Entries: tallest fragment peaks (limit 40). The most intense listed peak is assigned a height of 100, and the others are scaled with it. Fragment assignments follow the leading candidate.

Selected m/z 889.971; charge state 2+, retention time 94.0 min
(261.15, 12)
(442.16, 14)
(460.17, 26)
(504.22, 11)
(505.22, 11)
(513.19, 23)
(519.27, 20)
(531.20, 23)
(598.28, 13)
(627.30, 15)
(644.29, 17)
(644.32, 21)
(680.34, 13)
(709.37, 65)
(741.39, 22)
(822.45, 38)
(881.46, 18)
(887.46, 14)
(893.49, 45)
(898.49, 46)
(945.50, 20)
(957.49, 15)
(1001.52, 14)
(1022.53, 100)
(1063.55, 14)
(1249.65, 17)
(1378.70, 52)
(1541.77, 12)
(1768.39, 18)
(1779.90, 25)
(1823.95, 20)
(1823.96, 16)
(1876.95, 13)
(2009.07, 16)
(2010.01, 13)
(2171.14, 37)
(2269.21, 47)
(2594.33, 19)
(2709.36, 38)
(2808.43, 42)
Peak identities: 1022.53 = y_8; 709.37 = y_5; 1378.70 = y_11; 893.49 = y_7; 822.45 = y_6; 644.32 = b_6; 881.46 = prec-NH3^2+; 1249.65 = y_10; 957.49 = b_9; 627.30 = b_6-NH3
Peptide call: VSTLENIEAIWTQFK
Probability: 0.99
PTMs: none
Chemical formula: C82H127N19O25
Calculated mass: 1777.9251 Da
Backbone bonds with an ion: 7 of 14
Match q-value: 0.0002
Measured neutral mass: 1777.927 Da

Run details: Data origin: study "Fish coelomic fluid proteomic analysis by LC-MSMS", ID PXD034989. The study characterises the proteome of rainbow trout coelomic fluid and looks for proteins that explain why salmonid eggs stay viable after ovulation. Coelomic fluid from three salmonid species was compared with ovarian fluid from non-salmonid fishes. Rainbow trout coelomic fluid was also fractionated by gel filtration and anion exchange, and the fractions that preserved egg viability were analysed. Enzymatic digestion was performed using trypsin. Note that the instrument was timsTOF Pro.